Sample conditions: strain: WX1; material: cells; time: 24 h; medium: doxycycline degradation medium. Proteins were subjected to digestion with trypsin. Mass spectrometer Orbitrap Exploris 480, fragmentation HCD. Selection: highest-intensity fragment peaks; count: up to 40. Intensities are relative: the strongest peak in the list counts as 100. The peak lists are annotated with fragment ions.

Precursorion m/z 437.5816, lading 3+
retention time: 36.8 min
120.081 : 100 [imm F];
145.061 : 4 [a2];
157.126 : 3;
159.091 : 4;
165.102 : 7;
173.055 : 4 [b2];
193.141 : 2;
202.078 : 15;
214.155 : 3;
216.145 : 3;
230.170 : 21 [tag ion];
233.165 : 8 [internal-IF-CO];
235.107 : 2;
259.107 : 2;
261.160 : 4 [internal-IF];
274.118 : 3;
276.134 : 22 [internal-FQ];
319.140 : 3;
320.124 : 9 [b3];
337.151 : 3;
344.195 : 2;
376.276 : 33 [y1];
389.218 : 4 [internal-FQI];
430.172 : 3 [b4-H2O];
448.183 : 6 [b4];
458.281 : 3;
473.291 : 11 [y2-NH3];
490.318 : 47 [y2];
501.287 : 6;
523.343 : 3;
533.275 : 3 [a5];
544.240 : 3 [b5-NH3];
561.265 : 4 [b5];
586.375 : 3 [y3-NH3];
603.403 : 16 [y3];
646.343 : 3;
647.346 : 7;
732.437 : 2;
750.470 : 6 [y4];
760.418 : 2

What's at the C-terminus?
K = lysine.

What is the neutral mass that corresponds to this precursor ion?
Multiplying (m/z − 1.00728) by 3 gives a neutral mass of 1309.723 Da.

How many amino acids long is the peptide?
Residue count: 9.

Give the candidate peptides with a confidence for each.
#1 GDFQIFLNK(+229.16) [firm]

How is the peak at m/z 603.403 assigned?
You are looking at y3 at m/z 603.403, which corresponds to the last 3 residues (LNK), charge 1+.